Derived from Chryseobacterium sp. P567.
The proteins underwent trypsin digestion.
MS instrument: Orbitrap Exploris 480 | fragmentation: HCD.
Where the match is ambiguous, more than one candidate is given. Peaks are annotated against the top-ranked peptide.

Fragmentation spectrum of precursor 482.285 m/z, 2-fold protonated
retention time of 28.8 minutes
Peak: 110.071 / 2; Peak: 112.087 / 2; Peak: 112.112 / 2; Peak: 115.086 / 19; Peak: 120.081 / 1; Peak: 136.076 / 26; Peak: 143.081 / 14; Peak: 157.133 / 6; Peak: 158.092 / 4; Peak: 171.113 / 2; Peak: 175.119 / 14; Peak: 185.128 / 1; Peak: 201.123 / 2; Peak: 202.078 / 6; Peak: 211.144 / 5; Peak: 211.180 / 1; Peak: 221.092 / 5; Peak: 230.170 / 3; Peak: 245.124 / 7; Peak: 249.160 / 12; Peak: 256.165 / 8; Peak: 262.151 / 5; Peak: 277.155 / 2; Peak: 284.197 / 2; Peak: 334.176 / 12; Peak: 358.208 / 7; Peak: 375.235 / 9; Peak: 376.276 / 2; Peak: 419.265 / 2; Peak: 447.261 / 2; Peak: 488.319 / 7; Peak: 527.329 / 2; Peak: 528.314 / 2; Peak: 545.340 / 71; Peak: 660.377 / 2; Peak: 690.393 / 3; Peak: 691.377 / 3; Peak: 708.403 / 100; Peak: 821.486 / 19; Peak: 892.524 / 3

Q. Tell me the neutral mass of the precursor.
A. 962.555 Da = 2 × (m/z − 1.00728).

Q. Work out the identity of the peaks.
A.
* 175.119 = y(1)+ +R
* 262.151 = y(2)+ +S
* 375.235 = y(3)+ +L
* 488.319 = y(4)+ +L
* 545.340 = y(5)+ +G
* 708.403 = y(6)+ +Y
* 821.486 = y(7)+ +I
* 892.524 = y(8)+ +A
* 143.081 = b(2)+ +AA
* 256.165 = b(3)+ +I
* 158.092 = y(1)-NH3+
* 245.124 = y(2)-NH3+
* 358.208 = y(3)-NH3+
* 527.329 = y(5)-H2O+
* 528.314 = y(5)-NH3+
* 690.393 = y(6)-H2O+
* 691.377 = y(6)-NH3+
* 115.086 = a(2)+
* 157.133 = internal AI-CO
* 171.113 = internal GL
* 185.128 = internal AI
* 201.123 = internal LS
* 221.092 = internal YG
* 249.160 = internal IY-CO
* 277.155 = internal IY
* 284.197 = internal GLL
* 334.176 = internal IYG
* 447.261 = internal IYGL
* 112.087 = R-NH3 immonium
* 136.076 = Y immonium

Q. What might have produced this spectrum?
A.
* AAIYGLLSR - confident, 99%

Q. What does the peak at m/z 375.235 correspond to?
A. m/z 375.235 is labelled y(3)+, which refers to the last 3 residues (LSR), charge 1+.